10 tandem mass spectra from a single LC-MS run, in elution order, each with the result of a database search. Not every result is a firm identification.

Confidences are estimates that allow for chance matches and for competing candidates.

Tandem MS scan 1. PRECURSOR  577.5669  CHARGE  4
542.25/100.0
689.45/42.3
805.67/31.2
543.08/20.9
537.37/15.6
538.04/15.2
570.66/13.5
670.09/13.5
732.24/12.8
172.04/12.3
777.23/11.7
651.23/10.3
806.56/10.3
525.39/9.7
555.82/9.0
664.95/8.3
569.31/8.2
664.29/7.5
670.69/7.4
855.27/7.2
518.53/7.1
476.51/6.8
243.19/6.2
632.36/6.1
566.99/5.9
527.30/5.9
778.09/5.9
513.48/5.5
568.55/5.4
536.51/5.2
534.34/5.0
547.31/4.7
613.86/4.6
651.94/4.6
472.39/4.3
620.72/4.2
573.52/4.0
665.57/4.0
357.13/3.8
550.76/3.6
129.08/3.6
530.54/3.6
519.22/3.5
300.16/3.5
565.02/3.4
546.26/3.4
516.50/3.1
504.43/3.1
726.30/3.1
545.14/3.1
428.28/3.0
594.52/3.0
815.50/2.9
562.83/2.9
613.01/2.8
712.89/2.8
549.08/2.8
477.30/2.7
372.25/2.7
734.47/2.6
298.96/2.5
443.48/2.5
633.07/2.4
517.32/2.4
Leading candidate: [+43.0058]-AGAGGGGGAVGPQPSAKPRPKPPPR
Reliability: moderate
Measured neutral mass: 2306.238 Da
Interpreted peaks: 594.52 [y_5+], 777.23 [y_14++], 805.67 [y_15++ +G], 570.66 [y_16+++ +V], 651.23 [y_20+++], 670.09 [y_21+++ +G], 689.45 [y_22+++ +G], 172.04 [b_2+ +[+43.0058]-AG], 243.19 [b_3+ +A], 300.16 [b_4+ +G], 357.13 [b_5+ +G]

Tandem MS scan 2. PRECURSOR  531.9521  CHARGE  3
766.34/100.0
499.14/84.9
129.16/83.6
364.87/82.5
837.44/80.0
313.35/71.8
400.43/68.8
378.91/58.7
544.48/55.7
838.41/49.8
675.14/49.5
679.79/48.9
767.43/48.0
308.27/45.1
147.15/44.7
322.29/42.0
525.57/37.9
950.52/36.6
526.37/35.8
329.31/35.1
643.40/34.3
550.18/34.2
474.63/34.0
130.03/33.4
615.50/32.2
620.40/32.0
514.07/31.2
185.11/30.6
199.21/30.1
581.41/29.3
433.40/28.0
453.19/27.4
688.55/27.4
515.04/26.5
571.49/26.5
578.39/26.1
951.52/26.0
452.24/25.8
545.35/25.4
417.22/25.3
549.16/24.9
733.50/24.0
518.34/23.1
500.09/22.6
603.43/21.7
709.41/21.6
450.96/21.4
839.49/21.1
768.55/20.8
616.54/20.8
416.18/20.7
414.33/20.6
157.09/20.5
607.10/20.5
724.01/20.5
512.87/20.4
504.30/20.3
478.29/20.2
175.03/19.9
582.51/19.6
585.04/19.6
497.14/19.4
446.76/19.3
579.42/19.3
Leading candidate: RC[+57.0215]VKVLAGQ[+0.9840]EYAAK
Reliability: moderate
Alternatives: RC[+57.0215]VKVLAGQEYAAK selected as M+1 (very weak)
Either deamidation, or the instrument picked a heavier isotope.
Measured neutral mass: 1592.834 Da
Interpreted peaks, assuming the first: 147.15 [y_1+ +K], 452.24 [y_4+ +YAA], 581.41 [y_5+ +E], 416.18 [b_3+ +RC[+57.0215]V], 643.40 [b_5+ +KV], 322.29 [b_5++], 378.91 [b_6++ +L], 414.33 [b_7++ +A], 129.16 [a_1+ or y_1-H2O+]

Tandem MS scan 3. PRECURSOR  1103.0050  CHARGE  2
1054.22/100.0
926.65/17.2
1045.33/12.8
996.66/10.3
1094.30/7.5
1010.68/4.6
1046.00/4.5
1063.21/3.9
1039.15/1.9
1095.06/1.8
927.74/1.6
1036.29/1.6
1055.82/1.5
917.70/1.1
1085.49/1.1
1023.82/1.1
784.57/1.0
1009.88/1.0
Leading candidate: DAS[+79.9663]PGRGSHSQSSSPGALTLGR
Reliability: very weak
Alternatives: DASPGRGSHSQSSS[+79.9663]PGALTLGR (very weak)
The fragments leave the site open.
Measured neutral mass: 2203.995 Da
Interpreted peaks, assuming the first: 926.65 [y_19++], 996.66 [y_21-H3PO4++], 1045.33 [y_21++ or y_11+], 1054.22 [prec-H3PO4++], 1094.30 [prec-H2O++]

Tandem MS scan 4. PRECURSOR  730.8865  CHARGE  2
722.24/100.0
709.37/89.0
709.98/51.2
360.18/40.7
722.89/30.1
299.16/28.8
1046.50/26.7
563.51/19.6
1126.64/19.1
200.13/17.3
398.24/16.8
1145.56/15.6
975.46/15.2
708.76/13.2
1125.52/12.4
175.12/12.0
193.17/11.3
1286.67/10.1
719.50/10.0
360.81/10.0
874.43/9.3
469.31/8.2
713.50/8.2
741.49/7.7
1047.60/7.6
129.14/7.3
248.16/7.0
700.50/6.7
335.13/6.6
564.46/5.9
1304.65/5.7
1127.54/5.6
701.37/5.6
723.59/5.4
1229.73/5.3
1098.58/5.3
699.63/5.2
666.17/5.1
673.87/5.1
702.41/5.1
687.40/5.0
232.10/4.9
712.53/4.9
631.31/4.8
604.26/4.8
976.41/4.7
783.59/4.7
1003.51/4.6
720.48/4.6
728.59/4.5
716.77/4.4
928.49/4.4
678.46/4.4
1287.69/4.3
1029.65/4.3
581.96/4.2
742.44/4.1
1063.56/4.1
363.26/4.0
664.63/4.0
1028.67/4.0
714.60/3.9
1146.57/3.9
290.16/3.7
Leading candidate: [+43.0058]-GVVVATGDRTVMGR
Reliability: strong
Calculated monoisotopic mass: 1459.7565 Da | Precursor error: +1.3 ppm | Explained intensity: 46% | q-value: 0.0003 | Measured neutral mass: 1459.758 Da
Interpreted peaks: 175.12 [y_1+ +R], 232.10 [y_2+ +G], 363.26 [y_3+ +M], 563.51 [y_5+ +TV], 719.50 [y_6+ +R], 1063.56 [y_10+], 581.96 [y_11++ +V], 631.31 [y_12++ +V], 200.13 [b_2+ +[+43.0058]-GV], 299.16 [b_3+ +V], 398.24 [b_4+ +V], 469.31 [b_5+ +A], 742.44 [b_8+ +TGD], 1098.58 [b_11+ +RTV], 1229.73 [b_12+ +M], 1286.67 [b_13+ +G], 874.43 [y_8-NH3+], 975.46 [y_9-NH3+], 1046.50 [y_10-NH3+], 1145.56 [y_11-NH3+], 722.24 [prec-H2O++], 564.46 [y_5+ iso1], 720.48 [y_6+ iso1], 976.41 [y_9-NH3+ iso1], 1047.60 [y_10-NH3+ iso1], 1146.57 [y_11-NH3+ iso1], 1287.69 [b_13+ iso1]

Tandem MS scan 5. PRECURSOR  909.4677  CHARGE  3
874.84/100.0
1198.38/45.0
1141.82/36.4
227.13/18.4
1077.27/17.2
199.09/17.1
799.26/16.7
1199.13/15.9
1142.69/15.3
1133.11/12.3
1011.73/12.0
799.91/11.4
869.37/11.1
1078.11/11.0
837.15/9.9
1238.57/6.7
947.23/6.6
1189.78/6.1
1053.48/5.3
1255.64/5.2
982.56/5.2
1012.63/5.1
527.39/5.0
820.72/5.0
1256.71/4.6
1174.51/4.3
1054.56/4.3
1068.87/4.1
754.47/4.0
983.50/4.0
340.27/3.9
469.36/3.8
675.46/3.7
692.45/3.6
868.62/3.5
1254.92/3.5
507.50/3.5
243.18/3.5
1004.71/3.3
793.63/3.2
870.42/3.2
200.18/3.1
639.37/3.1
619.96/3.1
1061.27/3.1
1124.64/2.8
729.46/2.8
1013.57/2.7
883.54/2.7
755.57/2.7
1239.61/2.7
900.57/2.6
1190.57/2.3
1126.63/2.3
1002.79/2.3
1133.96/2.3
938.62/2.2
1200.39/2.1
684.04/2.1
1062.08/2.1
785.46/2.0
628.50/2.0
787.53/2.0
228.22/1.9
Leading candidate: LLIEMEQRLEQGQAIDDLM[+57.0215]PAQK
Reliability: weak
Alternatives: LLIEMEQRLEQGQAID[+57.0215]DLMPAQK (very weak); LLIEMEQRLEQGQAIDD[+57.0215]LMPAQK (very weak)
The fragments leave the site open.
Measured neutral mass: 2725.381 Da
Interpreted peaks, assuming the first: 227.13 [b_2+ +LL], 340.27 [b_3+ +I], 469.36 [b_4+ +E], 729.46 [b_6+ +ME], 1126.63 [b_9+ +QRL], 1255.64 [b_10+ +E], 692.45 [b_11++ +Q], 820.72 [b_14++ +GQA], 199.09 [a_2+], 1256.71 [b_10+ iso1]

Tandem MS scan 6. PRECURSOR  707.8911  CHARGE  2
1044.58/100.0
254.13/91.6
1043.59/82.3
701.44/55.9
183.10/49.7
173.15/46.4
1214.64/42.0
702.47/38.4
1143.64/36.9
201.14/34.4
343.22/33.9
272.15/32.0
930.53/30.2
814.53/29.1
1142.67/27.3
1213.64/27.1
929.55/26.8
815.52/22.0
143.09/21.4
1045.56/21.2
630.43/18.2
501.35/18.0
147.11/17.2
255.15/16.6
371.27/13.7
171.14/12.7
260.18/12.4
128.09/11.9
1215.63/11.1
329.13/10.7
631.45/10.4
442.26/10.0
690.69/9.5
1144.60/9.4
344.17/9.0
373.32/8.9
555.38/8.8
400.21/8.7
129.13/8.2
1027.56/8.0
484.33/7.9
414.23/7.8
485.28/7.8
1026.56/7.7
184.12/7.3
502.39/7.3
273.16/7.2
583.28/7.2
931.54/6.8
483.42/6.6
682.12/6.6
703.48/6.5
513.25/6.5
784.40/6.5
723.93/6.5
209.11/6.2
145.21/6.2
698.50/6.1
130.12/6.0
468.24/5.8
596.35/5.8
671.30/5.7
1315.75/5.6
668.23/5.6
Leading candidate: VTAVN[+0.9840]DIAEQLLK
Reliability: moderate
Alternatives: VTAVNDIAEQ[+0.9840]LLK (very weak)
The fragments leave the site open.
Measured neutral mass: 1413.768 Da
Interpreted peaks, assuming the first: 147.11 [y_1+ +K], 260.18 [y_2+ +L], 373.32 [y_3+ +L], 501.35 [y_4+ +Q], 630.43 [y_5+ +E], 701.44 [y_6+ +A], 814.53 [y_7+ +I], 929.55 [y_8+ +D], 1044.58 [y_9+ +N[+0.9840]], 1143.64 [y_10+ +V], 1214.64 [y_11+ +A], 1315.75 [y_12+ +T], 201.14 [b_2+ +VT], 272.15 [b_3+ +A], 371.27 [b_4+ +V], 483.42 [y_4-H2O+], 484.33 [y_4-NH3+], 1026.56 [y_9-H2O+], 1027.56 [y_9-NH3+], 183.10 [b_2-H2O+], 254.13 [b_3-H2O+], 468.24 [b_5-H2O+], 583.28 [b_6-H2O+], 173.15 [a_2+], 343.22 [a_4+], 502.39 [y_4+ iso1], 1045.56 [y_9+ iso1], 1144.60 [y_10+ iso1], 1215.63 [y_11+ iso1]

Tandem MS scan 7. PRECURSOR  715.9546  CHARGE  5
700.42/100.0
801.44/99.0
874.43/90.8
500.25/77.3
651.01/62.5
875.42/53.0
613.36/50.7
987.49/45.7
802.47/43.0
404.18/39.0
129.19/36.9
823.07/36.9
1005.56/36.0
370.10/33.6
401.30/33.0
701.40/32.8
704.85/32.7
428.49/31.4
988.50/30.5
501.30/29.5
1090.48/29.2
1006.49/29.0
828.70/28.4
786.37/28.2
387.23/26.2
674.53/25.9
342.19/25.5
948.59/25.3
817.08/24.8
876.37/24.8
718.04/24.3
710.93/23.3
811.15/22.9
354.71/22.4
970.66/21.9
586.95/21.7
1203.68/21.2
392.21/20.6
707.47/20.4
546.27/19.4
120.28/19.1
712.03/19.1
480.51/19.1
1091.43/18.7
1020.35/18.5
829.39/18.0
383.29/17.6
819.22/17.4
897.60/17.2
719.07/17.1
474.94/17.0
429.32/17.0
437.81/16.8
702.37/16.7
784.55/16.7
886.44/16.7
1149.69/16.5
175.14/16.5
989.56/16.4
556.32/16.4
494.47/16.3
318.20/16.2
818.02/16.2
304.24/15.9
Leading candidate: KLADQC[+57.0215]TGLQGFLVFHSFGGGTGSGFTSLLM[+57.0215]ER
Reliability: very weak
Measured neutral mass: 3574.737 Da
Interpreted peaks: 175.14 [y_1+ +R], 304.24 [y_2+ +E], 428.49 [b_4+], 556.32 [b_5+ +Q], 874.43 [b_8+ +C[+57.0215]TG], 437.81 [b_8++], 987.49 [b_9+ +L], 494.47 [b_9++], 586.95 [b_11++ +QG], 823.07 [b_24+++], 120.28 [F immonium], 875.42 [b_8+ iso1], 988.50 [b_9+ iso1]

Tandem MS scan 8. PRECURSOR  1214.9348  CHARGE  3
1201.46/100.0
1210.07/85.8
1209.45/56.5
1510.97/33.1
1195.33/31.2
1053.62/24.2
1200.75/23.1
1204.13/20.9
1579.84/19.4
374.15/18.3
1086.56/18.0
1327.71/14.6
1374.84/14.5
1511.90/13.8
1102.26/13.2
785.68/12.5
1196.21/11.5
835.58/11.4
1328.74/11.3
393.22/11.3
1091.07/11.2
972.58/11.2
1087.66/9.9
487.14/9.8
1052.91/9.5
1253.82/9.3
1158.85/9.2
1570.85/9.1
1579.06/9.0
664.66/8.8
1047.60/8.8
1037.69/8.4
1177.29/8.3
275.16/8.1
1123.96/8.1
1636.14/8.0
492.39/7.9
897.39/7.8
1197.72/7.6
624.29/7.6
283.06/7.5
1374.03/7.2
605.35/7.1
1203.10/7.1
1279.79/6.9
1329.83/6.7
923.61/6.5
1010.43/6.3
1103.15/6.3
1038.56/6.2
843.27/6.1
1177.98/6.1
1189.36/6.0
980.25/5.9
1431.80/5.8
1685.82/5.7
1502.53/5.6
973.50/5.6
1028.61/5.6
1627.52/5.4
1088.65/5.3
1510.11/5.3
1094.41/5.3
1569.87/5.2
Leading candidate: [+43.0058]-AC[+57.0215]VIHGTDLKDFTSEQIDEILQNHTEIVFAR
Reliability: moderate
Measured neutral mass: 3641.783 Da
Interpreted peaks: 393.22 [y_3+ +FAR], 492.39 [y_4+ +V], 605.35 [y_5+ +I], 835.58 [y_7+ +TE], 972.58 [y_8+ +H], 1086.56 [y_9+ +N], 1327.71 [y_11+ +LQ], 664.66 [y_11++], 1569.87 [y_13+ +EI], 785.68 [y_13++], 1195.33 [y_20++], 1374.03 [y_23++ +LKD], 1510.11 [y_26++ +GTD], 1579.06 [y_27++ +H], 1052.91 [y_27+++], 1123.96 [y_29+++ +VI], 1177.29 [y_30+++ +C[+57.0215]], 275.16 [b_2+ +[+43.0058]-AC[+57.0215]], 374.15 [b_3+ +V], 487.14 [b_4+ +I], 624.29 [b_5+ +H], 897.39 [b_8+ +GTD], 1010.43 [b_9+ +L], 923.61 [b_16++], 980.25 [b_17++ +I], 1037.69 [b_18++ +D], 1102.26 [b_19++ +E], 1158.85 [b_20++ +I], 973.50 [y_8+ iso1], 1087.66 [y_9+ iso1], 1328.74 [y_11+ iso1]

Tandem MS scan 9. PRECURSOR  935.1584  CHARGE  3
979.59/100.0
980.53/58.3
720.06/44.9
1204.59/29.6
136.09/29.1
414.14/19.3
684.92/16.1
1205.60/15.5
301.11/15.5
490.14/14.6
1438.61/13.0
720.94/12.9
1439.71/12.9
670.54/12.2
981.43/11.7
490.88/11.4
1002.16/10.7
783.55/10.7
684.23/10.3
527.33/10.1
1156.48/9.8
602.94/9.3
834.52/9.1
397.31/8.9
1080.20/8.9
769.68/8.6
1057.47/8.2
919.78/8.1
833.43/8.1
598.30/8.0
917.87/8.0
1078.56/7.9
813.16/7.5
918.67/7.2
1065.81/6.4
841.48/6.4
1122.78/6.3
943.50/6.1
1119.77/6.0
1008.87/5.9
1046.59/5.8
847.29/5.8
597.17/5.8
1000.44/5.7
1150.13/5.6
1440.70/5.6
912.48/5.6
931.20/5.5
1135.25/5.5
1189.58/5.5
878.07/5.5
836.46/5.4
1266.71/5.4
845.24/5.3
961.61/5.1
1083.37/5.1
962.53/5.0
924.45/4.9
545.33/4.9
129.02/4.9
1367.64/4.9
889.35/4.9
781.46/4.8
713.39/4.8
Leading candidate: [+43.0058]-GAEILADTFKDYAVSTVPVADSLHLK
Reliability: moderate
Measured neutral mass: 2802.453 Da
Interpreted peaks: 397.31 [y_3+ +HLK], 783.55 [y_7+], 979.59 [y_9+ +PV], 1078.56 [y_10+ +V], 1266.71 [y_12+ +ST], 301.11 [b_3+ +[+43.0058]-GAE], 414.14 [b_4+ +I], 527.33 [b_5+ +L], 598.30 [b_6+ +A], 713.39 [b_7+ +D], 545.33 [b_10++ +TFK], 1204.59 [b_11+ +D], 602.94 [b_11++], 1367.64 [b_12+ +Y], 684.23 [b_12++], 1438.61 [b_13+ +A], 720.06 [b_13++], 769.68 [b_14++ +V], 813.16 [b_15++ +S], 129.02 [y_1-H2O+], 943.50 [b_9-H2O+], 1002.16 [b_19-H2O++], 136.09 [Y immonium], 980.53 [y_9+ iso1], 1205.60 [b_11+ iso1], 1439.71 [b_13+ iso1]

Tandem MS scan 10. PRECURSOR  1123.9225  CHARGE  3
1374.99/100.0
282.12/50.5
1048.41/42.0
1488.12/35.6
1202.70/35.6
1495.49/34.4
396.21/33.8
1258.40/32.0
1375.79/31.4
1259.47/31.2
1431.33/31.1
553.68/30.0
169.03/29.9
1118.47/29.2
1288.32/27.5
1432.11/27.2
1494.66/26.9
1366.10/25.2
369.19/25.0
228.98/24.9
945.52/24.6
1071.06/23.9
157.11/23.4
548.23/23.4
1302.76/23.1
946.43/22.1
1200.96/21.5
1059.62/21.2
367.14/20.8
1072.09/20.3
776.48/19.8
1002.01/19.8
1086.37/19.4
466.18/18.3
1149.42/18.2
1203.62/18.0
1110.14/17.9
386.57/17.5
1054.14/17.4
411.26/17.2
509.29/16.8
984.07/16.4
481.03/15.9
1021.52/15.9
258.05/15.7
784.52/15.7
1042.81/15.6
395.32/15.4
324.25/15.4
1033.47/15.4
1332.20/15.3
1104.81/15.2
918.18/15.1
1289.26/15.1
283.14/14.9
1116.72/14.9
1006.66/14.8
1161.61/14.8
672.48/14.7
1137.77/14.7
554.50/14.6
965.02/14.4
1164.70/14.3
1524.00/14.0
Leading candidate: [+43.0058]-IAPALISSGISVVEQEKLDNLMLELDGTENK
Reliability: very weak
Measured neutral mass: 3368.746 Da
Interpreted peaks: 548.23 [y_5+], 776.48 [y_7+ +LD], 1149.42 [y_10+ +MLE], 1202.70 [y_21++], 1374.99 [y_25++], 1431.33 [y_26++ +I], 1488.12 [y_27++ +L], 1048.41 [y_29+++ +PA], 157.11 [b_1+ +[+43.0058]-I], 396.21 [b_4+ +APA], 509.29 [b_5+ +L]

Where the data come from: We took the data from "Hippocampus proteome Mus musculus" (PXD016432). Derived from Mus musculus. Digestion was done with trypsin. Data were collected with HCD fragmentation on Orbitrap Fusion ETD. Fragment m/z values are accurate only to about 0.5.